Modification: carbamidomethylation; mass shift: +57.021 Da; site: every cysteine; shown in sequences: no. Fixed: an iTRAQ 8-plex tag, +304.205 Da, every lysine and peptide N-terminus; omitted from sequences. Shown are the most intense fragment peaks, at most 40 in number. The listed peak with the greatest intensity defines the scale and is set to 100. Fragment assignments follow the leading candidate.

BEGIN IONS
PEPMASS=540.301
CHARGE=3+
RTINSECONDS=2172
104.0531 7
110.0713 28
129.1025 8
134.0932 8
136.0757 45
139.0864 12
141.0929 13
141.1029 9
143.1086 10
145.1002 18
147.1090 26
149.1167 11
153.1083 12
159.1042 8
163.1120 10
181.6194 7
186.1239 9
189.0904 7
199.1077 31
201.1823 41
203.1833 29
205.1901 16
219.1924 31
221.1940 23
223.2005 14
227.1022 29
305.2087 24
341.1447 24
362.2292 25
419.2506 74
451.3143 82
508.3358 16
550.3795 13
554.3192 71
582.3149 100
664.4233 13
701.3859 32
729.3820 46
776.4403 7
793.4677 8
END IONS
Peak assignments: 451.31 y1 | 550.38 y2 | 664.42 y3 | 793.47 y4 | 362.23 b1 | 419.25 b2 | 582.31 b3 | 729.38 b4 | 776.44 y4-NH3 | 554.32 a3 | 701.39 a4 | 199.11 internal-PE-CO | 227.10 internal-PE | 341.14 internal-PEN | 136.08 imm Y | 305.21 tag ion
Candidate peptides:
1. GGYFPENVK, 0.99
Modifications: only the fixed ones; Calculated monoisotopic mass: 1617.8976 Da; Cleavages seen: 8 of 8; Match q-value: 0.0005

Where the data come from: This sample is of Capra hircus origin. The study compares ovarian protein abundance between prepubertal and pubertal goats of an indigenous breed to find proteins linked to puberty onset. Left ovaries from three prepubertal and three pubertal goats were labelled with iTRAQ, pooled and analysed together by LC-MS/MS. Conditions of this sample: strain: Anhui white goat; material: ovary; itraq mix: prepubertal and pubertal ovaries. Proteins were subjected to digestion with trypsin. Instrument of acquisition: Q Exactive HF.